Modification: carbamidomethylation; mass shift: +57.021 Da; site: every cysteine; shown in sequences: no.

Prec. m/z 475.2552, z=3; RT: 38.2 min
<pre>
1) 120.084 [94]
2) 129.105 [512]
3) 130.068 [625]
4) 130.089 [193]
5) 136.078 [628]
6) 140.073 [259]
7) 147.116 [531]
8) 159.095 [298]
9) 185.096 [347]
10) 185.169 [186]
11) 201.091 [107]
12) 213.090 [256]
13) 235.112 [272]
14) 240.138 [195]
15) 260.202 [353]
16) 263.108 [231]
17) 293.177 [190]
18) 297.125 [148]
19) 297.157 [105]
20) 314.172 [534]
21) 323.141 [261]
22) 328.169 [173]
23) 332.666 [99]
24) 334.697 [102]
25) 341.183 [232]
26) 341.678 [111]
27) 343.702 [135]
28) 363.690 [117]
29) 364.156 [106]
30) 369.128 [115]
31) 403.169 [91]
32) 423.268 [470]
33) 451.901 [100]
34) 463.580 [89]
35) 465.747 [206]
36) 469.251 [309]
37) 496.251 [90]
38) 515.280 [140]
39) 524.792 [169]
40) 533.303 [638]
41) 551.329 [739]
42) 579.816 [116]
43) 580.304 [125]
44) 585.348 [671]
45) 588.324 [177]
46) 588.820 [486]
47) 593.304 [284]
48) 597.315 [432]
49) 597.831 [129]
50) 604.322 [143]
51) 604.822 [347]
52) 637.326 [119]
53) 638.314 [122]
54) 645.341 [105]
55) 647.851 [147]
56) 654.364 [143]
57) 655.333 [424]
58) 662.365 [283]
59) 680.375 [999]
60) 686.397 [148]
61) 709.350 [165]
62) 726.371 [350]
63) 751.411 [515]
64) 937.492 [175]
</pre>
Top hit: TQKKWAEQYLK via the M+1 peak
Assignment confidence: 60%
Other possibilities: TQ(+0.98)KKWAEQYLK, 30%
Either deamidation, or the instrument picked a heavier isotope.
Protein: Endoplasmic reticulum resident protein 29 (ERP29, P30040) | Protein positions: 194-204 | Neutral mass: 1422.744 Da (M+1 peak)
Annotation, taking the likeliest candidate:
<pre>
1) 120.084 [94] = ?
2) 129.105 [512] = y1-H2O
3) 130.068 [625] = ?
4) 130.089 [193] = y1-NH3
5) 136.078 [628] = immonium Y
6) 140.073 [259] = ?
7) 147.116 [531] = y1
8) 159.095 [298] = immonium W
9) 185.096 [347] = ?
10) 185.169 [186] = ?
11) 201.091 [107] = ?
12) 213.090 [256] = b2-NH3
13) 235.112 [272] = ?
14) 240.138 [195] = ?
15) 260.202 [353] = y2
16) 263.108 [231] = ?
17) 293.177 [190] = ?
18) 297.125 [148] = ?
19) 297.157 [105] = ?
20) 314.172 [534] = ?
21) 323.141 [261] = ?
22) 328.169 [173] = ?
23) 332.666 [99] = ?
24) 334.697 [102] = ?
25) 341.183 [232] = ?
26) 341.678 [111] = ?
27) 343.702 [135] = ?
28) 363.690 [117] = ?
29) 364.156 [106] = ?
30) 369.128 [115] = ?
31) 403.169 [91] = ?
32) 423.268 [470] = y3
33) 451.901 [100] = ?
34) 463.580 [89] = ?
35) 465.747 [206] = ?
36) 469.251 [309] = y7(2+)
37) 496.251 [90] = ?
38) 515.280 [140] = ?
39) 524.792 [169] = y8-NH3(2+)
40) 533.303 [638] = y8(2+)
41) 551.329 [739] = y4
42) 579.816 [116] = ?
43) 580.304 [125] = ?
44) 585.348 [671] = ?
45) 588.324 [177] = ?
46) 588.820 [486] = ?
47) 593.304 [284] = ?
48) 597.315 [432] = ?
49) 597.831 [129] = ?
50) 604.322 [143] = ?
51) 604.822 [347] = ?
52) 637.326 [119] = ?
53) 638.314 [122] = ?
54) 645.341 [105] = ?
55) 647.851 [147] = ?
56) 654.364 [143] = ?
57) 655.333 [424] = ?
58) 662.365 [283] = y5-H2O
59) 680.375 [999] = y5
60) 686.397 [148] = ?
61) 709.350 [165] = ?
62) 726.371 [350] = ?
63) 751.411 [515] = y6
64) 937.492 [175] = y7
</pre>

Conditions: organism=Homo sapiens. Fragmentation mode: HCD.